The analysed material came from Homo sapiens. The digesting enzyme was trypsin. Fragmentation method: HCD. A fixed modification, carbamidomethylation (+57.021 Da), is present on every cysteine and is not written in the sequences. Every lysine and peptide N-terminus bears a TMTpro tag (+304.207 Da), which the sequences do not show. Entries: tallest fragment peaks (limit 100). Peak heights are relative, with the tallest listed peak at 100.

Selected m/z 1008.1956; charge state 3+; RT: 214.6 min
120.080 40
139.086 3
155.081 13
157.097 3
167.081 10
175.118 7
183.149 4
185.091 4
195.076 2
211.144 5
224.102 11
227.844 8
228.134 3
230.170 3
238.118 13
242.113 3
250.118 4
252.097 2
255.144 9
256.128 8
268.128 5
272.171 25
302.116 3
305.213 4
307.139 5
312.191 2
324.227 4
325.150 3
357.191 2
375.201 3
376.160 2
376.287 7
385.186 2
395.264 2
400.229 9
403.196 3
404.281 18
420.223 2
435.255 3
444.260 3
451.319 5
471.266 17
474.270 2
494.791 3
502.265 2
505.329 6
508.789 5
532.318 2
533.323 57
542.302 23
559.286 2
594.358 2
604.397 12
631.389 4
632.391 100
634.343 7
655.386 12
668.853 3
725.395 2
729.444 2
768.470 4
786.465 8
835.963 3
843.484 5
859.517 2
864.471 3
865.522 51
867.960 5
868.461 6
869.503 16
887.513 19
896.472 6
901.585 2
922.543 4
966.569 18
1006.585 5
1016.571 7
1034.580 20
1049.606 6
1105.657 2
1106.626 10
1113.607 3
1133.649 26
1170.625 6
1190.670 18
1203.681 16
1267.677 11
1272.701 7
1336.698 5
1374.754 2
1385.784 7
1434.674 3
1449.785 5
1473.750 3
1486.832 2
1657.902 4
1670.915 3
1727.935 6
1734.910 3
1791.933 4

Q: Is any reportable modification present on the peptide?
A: Yes. Modification entry: phosphorylation on S14 and oxidation on M17.

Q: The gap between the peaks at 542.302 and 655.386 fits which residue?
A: Delta = 113.084; match: leucine or isoleucine (L/I) (residue mass 113.084).

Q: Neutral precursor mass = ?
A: 3021.565 Da, from (m/z − 1.00728) × 3.

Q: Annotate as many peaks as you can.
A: [(175.118, "y(1) +R"), (272.171, "y(2) +P"), (400.229, "y(3) +Q"), (471.266, "y(4) +A"), (542.302, "y(5) +A"), (655.386, "y(6) +L"), (768.470, "y(7) +L"), (865.522, "y(8) +P"), (966.569, "y(9) +T"), (1113.607, "y(10) +M(ox)"), (1170.625, "y(11) +G"), (1267.677, "y(12) +P"), (634.343, "y(12)++"), (1434.674, "y(13) +S(ph)"), (404.281, "b(1) +V"), (533.323, "b(2) +E"), (632.391, "b(3) +V"), (729.444, "b(4) +P"), (786.465, "b(5) +G"), (887.513, "b(6) +T"), (1034.580, "b(7) +F"), (1133.649, "b(8) +V"), (1190.670, "b(9) +G"), (1374.754, "b(11) +PS"), (255.144, "y(2)-NH3"), (1049.606, "y(10)-CH4SO"), (1106.626, "y(11)-CH4SO"), (1203.681, "y(12)-CH4SO"), (1336.698, "y(13)-H3PO4"), (668.853, "y(13)-H3PO4++"), (1449.785, "y(14)-H3PO4"), (725.395, "y(14)-H3PO4++"), (1734.910, "y(17)-H3PO4"), (867.960, "y(17)-H3PO4++"), (1791.933, "y(18)-H3PO4"), (896.472, "y(18)-H3PO4++"), (869.503, "b(6)-H2O"), (1016.571, "b(7)-H2O"), (1657.902, "b(14)-H3PO4"), (376.287, "a(1)"), (505.329, "a(2)"), (604.397, "a(3)"), (859.517, "a(6)"), (1006.585, "a(7)"), (1105.657, "a(8)"), (155.081, "int. PG"), (157.097, "int. VG"), (167.081, "int. PS-H2O"), (183.149, "int. PL-CO"), (185.091, "int. PS"), (211.144, "int. PL"), (224.102, "int. GPS-H2O"), (238.118, "int. PGT-H2O"), (242.113, "int. GPS"), (256.128, "int. PGT"), (302.116, "int. PGM(ox)"), (312.191, "int. TPL"), (324.227, "int. PLL"), (395.264, "int. PLLA"), (403.196, "int. PGTF"), (502.265, "int. PGTFV"), (559.286, "int. PGTFVG"), (594.358, "int. PLLAAQ"), (120.080, "F immonium"), (305.213, "whole tag"), (868.461, "y(17)-H3PO4++ M+1")]

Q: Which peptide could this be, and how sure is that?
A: VEVPGTFVGPSTLS(ph)PGM(ox)TPLLAAQPR
Posterior probability: 99%

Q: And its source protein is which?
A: Sal-like protein 4 (SALL4, Q9UJQ4), residues 839 to 864.

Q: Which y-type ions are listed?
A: y1, y2, y3, y4, y5, y6, y7, y8, y9, y10, y11, y12 and y13.

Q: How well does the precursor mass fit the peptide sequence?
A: Expected m/z 1008.1930; deviation +2.6 ppm.

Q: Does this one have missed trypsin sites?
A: Missed cleavages: none.